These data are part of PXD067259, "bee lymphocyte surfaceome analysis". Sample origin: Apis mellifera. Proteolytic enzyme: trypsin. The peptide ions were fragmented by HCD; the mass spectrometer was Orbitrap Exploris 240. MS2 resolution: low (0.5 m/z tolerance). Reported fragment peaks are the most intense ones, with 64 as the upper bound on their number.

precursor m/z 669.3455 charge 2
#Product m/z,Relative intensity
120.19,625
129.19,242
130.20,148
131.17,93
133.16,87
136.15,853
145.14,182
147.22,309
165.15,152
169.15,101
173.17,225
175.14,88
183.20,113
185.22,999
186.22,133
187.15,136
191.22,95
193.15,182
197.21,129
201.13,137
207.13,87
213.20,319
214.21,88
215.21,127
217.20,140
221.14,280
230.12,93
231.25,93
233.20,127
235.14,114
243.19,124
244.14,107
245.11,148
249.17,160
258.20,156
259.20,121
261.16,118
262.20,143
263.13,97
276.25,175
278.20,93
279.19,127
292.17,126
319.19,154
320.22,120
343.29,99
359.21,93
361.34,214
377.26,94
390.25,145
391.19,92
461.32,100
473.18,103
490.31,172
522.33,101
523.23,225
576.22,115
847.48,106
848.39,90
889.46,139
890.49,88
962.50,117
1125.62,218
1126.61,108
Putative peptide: VIYDDEIETIK
Probability: 98%
Formula: C60H96N12O22
Monoisotopic mass: 1336.6762 Da
Precursor mass error: +0.2 ppm
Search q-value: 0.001
Protein: procollagen-proline 4-dioxygenase (LOC408862, A0A7M7M0K9)
Neutral mass: 1336.676 Da
Interpreted peaks:
y1-H2O	129.19
imm Y	136.15
y1	147.22
a2	185.22
b2	213.20
y3-H2O	343.29
y3	361.34
y4	490.31
y7	847.48
y8	962.50
y9	1125.62
y9 13C	1126.61